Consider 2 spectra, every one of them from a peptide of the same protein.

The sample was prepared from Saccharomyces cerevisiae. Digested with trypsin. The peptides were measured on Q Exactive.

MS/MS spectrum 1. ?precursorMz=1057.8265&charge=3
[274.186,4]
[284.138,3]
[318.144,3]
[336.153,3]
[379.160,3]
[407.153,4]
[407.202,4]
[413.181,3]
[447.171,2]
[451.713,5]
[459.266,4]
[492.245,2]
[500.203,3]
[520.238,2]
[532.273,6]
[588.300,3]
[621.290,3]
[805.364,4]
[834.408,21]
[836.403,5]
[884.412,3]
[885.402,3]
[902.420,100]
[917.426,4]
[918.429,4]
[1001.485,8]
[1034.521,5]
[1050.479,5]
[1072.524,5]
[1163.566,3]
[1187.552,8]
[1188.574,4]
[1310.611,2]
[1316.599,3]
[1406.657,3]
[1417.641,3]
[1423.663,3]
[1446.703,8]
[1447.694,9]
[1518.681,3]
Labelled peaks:
y2: 274.19
a4: 379.16
b4: 407.15
int TTED: 447.17
y8²⁺: 451.71
y9-H2O²⁺: 492.25
b5: 520.24
y4: 532.27
b6: 621.29
y7: 805.36
y8-H2O: 884.41
y8-NH3: 885.40
y8: 902.42
b9-H2O: 917.43
b9-NH3: 918.43
y9: 1001.49
b10: 1050.48
y10: 1072.52
y11: 1187.55
y12: 1316.60
b13-NH3: 1406.66
y13: 1417.64
b13: 1423.66
y26-H2O²⁺: 1447.69
y14: 1518.68
Top candidate: GSDFITNTVDPYIVMTTEDAVPGTDEEVR
Certainty: confident

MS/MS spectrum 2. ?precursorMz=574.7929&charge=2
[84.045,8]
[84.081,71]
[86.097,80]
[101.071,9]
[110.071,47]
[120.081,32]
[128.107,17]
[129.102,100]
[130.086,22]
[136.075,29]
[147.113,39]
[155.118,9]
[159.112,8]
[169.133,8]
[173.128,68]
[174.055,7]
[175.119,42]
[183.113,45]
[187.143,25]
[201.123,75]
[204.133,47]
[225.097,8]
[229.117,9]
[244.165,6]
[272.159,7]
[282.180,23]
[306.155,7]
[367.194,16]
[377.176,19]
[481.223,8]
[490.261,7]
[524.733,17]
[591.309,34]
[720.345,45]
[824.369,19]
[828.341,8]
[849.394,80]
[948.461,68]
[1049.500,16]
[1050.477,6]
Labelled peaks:
immonium E-H2O: 84.05
immonium L/I: 86.10
a2: 173.13
y1: 175.12
b2-H2O: 183.11
b2: 201.12
int VE: 229.12
b3-H2O: 282.18
y3: 377.18
y4: 490.26
y5: 591.31
y6: 720.35
y7: 849.39
y8: 948.46
y9: 1049.50
Top candidate: VTVEETLSDR
Certainty: confident

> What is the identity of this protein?
Tricalbin-3 (TCB3, Q03640).